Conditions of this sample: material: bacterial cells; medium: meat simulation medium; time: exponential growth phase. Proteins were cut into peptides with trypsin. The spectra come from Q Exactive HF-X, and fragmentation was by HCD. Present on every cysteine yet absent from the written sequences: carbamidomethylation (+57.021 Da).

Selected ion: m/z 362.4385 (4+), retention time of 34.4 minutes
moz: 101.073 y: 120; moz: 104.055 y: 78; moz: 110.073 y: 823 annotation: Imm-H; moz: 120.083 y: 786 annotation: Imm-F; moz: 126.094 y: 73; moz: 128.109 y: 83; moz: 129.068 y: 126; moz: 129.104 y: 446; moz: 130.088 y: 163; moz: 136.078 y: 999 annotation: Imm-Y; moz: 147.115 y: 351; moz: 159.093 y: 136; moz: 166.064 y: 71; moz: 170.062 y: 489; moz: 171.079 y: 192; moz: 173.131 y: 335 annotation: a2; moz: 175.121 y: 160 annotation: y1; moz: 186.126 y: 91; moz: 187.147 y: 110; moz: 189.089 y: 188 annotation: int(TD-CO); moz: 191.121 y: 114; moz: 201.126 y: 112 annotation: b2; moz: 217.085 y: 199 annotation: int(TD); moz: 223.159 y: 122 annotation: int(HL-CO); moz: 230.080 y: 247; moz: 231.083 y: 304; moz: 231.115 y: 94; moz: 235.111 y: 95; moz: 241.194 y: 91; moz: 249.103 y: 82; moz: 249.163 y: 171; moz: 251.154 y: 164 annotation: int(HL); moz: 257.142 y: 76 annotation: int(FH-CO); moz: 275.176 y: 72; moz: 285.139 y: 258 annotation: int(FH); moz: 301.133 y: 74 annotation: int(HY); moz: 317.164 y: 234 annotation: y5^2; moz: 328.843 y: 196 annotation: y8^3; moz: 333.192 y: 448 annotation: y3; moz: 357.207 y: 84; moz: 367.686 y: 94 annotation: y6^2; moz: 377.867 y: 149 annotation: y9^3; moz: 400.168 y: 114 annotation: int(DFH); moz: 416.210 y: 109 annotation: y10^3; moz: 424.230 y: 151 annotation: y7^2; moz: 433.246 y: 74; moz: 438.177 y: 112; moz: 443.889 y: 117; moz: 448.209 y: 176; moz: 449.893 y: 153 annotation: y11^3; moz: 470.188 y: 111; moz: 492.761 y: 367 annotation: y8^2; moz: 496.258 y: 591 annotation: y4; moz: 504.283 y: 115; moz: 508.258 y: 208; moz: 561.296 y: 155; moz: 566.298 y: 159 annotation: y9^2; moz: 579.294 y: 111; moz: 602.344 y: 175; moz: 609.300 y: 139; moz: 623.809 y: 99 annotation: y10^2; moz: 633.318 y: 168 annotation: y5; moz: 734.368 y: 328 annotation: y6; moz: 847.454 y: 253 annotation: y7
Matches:
#1 VTDFHLTHYGTR [99%]
Modified residues: none
Chemical formula: C65H95N19O19
Calculated monoisotopic mass: 1445.7052 Da
Intensity explained: 60%
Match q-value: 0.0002
Stretches of unproven order: G10-T11